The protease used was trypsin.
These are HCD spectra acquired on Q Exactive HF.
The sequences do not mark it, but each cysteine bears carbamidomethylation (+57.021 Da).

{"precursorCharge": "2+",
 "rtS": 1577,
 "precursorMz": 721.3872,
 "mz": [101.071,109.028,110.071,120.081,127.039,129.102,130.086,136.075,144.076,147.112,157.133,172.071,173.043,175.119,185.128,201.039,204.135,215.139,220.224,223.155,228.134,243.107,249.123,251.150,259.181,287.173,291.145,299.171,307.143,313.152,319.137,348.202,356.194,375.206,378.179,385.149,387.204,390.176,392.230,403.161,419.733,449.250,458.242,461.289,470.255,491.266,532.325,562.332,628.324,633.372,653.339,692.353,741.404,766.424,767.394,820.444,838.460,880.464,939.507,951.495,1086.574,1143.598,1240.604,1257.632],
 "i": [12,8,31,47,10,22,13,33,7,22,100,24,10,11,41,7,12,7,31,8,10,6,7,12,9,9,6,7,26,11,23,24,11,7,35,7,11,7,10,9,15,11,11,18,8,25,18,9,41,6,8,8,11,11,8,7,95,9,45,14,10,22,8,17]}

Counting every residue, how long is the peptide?
A total of 13 residues.

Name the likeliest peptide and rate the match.
ALNGFTPLHIACK, probability 0.99

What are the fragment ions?
- immonium H, 110.071
- immonium F, 120.081
- y1-H2O, 129.102
- y1-NH3, 130.086
- NG-CO internal, 144.076
- y1, 147.112
- a2, 157.133
- NG internal, 172.071
- b2, 185.128
- LH-CO internal, 223.155
- LN internal, 228.134
- FT internal, 249.123
- LH internal, 251.150
- b3, 299.171
- y2, 307.143
- NGF internal, 319.137
- PLH internal, 348.202
- b4, 356.194
- y3, 378.179
- y7++, 419.733
- TPLH internal, 449.250
- PLHI internal, 461.289
- y8++, 470.255
- y4, 491.266
- PLHIA internal, 532.325
- y5, 628.324
- PLHIAC internal, 692.353
- y6, 741.404
- y7, 838.460
- y8, 939.507
- b9, 951.495
- y9, 1086.574
- y10, 1143.598
- y11-NH3, 1240.604
- y11, 1257.632

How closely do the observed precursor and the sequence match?
Calc. m/z 721.3847, error +3.5 ppm.